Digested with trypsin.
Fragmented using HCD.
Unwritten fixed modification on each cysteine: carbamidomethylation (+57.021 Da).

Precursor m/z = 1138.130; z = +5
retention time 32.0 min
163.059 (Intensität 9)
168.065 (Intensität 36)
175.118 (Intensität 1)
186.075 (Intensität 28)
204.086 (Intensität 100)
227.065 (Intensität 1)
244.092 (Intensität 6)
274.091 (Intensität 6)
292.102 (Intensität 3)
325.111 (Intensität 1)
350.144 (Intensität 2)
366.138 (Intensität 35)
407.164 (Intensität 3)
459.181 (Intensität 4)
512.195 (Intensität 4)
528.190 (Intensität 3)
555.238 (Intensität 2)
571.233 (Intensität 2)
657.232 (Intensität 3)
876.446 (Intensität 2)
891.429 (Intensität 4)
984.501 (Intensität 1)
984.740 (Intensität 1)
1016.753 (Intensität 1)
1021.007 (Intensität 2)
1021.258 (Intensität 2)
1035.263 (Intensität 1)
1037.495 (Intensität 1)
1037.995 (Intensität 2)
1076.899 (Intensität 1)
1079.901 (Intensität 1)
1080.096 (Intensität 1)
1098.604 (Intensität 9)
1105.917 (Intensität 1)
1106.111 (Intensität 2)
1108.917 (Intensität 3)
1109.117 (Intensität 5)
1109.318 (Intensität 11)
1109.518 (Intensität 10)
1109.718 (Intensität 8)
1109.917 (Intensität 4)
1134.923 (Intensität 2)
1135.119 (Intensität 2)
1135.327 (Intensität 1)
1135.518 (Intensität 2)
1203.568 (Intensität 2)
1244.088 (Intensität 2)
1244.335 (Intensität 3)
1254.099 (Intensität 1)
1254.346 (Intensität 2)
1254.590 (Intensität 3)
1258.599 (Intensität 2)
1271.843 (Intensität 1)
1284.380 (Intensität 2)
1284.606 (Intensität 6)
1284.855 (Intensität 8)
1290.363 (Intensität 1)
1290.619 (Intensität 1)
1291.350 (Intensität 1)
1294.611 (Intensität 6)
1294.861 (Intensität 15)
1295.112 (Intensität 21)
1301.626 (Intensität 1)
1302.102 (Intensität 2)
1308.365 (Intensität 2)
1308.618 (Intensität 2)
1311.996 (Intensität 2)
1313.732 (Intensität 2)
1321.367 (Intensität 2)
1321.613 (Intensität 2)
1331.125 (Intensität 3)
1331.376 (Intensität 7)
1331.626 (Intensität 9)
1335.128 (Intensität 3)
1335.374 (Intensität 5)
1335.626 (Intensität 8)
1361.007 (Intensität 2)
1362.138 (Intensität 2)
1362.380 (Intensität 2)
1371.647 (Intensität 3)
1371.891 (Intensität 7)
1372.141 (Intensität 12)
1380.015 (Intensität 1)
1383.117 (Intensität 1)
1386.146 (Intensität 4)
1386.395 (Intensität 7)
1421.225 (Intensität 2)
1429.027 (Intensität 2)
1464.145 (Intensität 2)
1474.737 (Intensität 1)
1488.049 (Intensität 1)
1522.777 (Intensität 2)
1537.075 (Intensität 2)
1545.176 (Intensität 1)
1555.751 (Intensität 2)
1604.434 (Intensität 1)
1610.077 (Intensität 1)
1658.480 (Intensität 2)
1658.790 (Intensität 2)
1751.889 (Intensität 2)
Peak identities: none made
Suggested sequence: unknown